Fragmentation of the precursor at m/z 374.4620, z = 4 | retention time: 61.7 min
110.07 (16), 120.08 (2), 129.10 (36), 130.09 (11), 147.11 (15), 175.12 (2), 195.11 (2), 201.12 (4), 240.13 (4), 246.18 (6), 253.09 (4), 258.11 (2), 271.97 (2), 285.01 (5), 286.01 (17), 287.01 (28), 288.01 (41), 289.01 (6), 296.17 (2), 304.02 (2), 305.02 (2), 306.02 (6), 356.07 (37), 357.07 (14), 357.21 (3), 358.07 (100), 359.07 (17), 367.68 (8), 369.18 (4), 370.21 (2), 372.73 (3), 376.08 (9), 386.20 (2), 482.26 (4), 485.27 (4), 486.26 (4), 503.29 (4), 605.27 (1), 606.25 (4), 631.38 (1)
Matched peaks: 147.11 y1 | 246.18 y2 | 503.29 y4 | 631.38 y5 | 372.73 y6(2+) | 386.20 b3 | 129.10 y1-H2O | 130.09 y1-NH3 | 357.21 y3-H2O | 485.27 y4-H2O | 486.26 y4-NH3 | 240.13 b2-NH3 | 120.08 b2-H2O(2+) | 369.18 b3-NH3 | 482.26 b4-NH3 | 367.68 b6-NH3(2+) | 370.21 parent-NH3(4+) | 110.07 imm. H
Best candidate: KQELHDLKQEVK (99%)
Modified residues: none
Elemental formula: C65H111N19O21
Mass error: -0.9 ppm
Bonds covered: 6 of 11
Protein match: Sodium/potassium-transporting ATPase subunit alpha (eat-6, Q27461)
Position in protein: 7-18
Protein's organism: Caenorhabditis elegans
Neutral mass: 1493.819 Da
Residues the ladder does not order: K1-E3, L4-D6, Q9-E10

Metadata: Organism of origin: Caenorhabditis elegans. The protein sample was treated with trypsin for digestion. Which instrument and fragmentation? Q Exactive HF and HCD.